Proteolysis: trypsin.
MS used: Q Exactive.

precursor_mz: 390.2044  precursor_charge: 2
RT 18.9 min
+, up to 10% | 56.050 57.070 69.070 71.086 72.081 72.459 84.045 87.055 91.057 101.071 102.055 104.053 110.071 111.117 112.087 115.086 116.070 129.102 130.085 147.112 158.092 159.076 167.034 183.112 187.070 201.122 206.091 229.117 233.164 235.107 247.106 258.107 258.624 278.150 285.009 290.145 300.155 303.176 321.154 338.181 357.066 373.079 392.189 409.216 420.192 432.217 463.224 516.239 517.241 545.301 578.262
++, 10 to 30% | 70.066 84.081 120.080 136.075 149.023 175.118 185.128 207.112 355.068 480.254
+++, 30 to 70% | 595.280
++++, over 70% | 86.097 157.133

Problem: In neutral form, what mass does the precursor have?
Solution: The m/z less the proton mass (1.00728), all multiplied by 2, is 778.394 Da.

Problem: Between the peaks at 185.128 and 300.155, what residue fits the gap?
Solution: The separation is 115.027, consistent with aspartate (D) at residue mass 115.027.

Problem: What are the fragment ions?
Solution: 175.118 y1 +R; 338.181 y2 +Y; 409.216 y3 +A; 480.254 y4 +A; 595.280 y5 +D; 185.128 b2 +AL; 300.155 b3 +D; 158.092 y1-NH3; 321.154 y2-NH3; 392.189 y3-NH3; 463.224 y4-NH3; 157.133 a2; 159.076 internal DA-CO; 187.070 internal DA; 201.122 internal LD-CO; 207.112 internal AY-CO; 229.117 internal LD; 235.107 internal AY; 258.107 internal DAA; 86.097 immonium L/I; 112.087 immonium R-NH3; 136.075 immonium Y

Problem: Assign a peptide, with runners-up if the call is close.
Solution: ALDAAYR [near certain]

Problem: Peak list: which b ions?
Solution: b2 and b3.

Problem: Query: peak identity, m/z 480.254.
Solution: The peak at m/z 480.254 is the ion y4, which here means the last 4 residues (AAYR), charge 1+.